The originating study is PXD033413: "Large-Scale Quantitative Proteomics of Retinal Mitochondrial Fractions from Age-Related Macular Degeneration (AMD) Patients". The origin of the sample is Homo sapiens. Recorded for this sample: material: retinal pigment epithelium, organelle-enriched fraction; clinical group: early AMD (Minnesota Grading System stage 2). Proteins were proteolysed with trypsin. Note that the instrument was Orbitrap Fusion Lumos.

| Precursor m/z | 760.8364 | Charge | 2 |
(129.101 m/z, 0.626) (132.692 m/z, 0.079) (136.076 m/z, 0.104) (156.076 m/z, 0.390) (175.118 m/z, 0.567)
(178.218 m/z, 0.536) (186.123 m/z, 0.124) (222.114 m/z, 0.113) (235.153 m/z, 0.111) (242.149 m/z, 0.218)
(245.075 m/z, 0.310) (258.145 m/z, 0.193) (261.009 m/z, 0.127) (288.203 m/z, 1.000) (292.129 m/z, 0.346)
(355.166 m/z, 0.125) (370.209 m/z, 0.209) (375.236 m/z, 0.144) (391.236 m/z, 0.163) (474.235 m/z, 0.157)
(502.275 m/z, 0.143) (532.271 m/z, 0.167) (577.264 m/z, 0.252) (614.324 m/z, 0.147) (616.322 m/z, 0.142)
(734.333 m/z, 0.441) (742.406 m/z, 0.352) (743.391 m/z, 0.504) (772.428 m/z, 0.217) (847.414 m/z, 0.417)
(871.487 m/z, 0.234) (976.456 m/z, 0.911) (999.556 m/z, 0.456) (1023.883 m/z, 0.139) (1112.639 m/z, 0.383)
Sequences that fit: {"DEDGKELSDEDIR": "99%"}
Modified residues: none
Elemental formula: C60H97N17O29
Monoisotopic mass: 1519.6638 Da
Precursor error: -3.7 ppm
Share of listed intensity explained: 36%
Bonds covered: 7 of 12
Order not shown by the fragments: D1-E2, D3-K5, S8-D9, E10-D11
Explained peaks: 175.118 = y1, 245.075 = b2, 288.203 = y2, 532.271 = y4, 734.333 = y6, 847.414 = y7, 976.456 = y8